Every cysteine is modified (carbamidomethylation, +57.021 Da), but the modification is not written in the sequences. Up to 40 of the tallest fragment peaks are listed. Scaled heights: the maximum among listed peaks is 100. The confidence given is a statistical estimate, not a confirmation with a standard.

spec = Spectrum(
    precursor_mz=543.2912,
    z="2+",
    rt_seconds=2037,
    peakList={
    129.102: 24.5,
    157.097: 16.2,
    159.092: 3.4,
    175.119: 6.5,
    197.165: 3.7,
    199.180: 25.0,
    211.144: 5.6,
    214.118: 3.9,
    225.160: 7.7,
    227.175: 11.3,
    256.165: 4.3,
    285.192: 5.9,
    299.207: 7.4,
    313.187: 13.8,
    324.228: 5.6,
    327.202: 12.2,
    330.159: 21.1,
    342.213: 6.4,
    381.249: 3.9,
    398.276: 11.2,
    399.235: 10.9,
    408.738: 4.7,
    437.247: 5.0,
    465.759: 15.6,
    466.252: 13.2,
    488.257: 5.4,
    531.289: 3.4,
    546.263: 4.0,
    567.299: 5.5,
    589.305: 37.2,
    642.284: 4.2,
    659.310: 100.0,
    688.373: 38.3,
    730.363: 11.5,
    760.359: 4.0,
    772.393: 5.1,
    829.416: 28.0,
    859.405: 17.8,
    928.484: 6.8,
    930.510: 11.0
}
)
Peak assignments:
175.12 y1
466.25 y4
567.30 y5
730.36 y6
859.41 y7
227.18 b2
199.18 a2
Sequence: LLEYTPGHR
Probability correct: 99%
PTMs: none | Elemental formula: C49H76N14O14 | Calculated mass: 1084.5665 Da | Precursor error: +1.2 ppm | Matched intensity: 17% | Bonds covered: 5 of 8 | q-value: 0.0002 | Species: Phaffia rhodozyma | Measured neutral mass: 1084.568 Da

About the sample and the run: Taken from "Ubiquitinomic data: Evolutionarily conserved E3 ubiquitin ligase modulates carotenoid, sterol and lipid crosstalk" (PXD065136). Species sampled: Phaffia rhodozyma. The enzyme used for digestion was trypsin. Fragmentation: HCD; instrument: Q Exactive HF-X.